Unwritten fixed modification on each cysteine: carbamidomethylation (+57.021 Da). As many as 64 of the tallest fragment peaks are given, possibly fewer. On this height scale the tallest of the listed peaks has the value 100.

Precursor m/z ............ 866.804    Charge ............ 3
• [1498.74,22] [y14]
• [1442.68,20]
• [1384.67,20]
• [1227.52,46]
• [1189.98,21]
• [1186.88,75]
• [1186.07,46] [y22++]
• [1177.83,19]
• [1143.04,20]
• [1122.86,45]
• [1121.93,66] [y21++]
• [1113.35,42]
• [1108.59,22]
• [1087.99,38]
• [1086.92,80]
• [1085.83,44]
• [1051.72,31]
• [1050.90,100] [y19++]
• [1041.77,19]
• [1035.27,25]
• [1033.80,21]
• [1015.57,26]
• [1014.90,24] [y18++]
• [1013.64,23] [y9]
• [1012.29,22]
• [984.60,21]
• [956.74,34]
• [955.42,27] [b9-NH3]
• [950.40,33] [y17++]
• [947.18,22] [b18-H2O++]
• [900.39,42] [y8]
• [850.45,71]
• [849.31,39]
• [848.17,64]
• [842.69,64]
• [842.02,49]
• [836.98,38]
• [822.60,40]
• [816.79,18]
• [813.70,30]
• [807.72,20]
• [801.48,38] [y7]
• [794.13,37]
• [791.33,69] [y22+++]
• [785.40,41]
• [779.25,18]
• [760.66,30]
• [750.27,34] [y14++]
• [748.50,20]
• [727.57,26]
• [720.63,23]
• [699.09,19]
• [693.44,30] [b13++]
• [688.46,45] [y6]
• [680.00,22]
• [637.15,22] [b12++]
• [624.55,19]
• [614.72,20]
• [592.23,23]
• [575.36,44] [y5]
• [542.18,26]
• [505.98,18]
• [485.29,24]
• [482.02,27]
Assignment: NLEAAAECIKDGLAEIVLIGNKEK (confidence 99%)
Theoretical neutral mass: 2597.3735 Da
Intensity explained: 31%
From protein: Phosphate acetyltransferase (pta, A0A136WB98)
Location: 94-117
Species: Anaerotignum neopropionicum

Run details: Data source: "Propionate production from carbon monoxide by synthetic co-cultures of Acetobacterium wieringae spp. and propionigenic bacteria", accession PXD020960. The study covers Acetobacterium wieringae and Anaerotignum neopropionicum DSM 3847. Sample details: strain: Acetobacterium wieringae strain JM + Anaerotignum neopropionicum DSM 3847; material: cell pellet; treatment: carbon monoxide with 20 mM acetate; medium: basal medium with 1 mM formate, 0.1 g/L yeast extract, 20 mM acetate, CO/N2/CO2 (50:30:20) headspace; time: day 4; extract: SDS lysate, in-gel trypsin digest; fraction: gel slice 2. Peptides were produced with trypsin as the protease. Recorded with CID fragmentation (instrument: LTQ Orbitrap). Expect fragment mass errors of up to 0.5 m/z.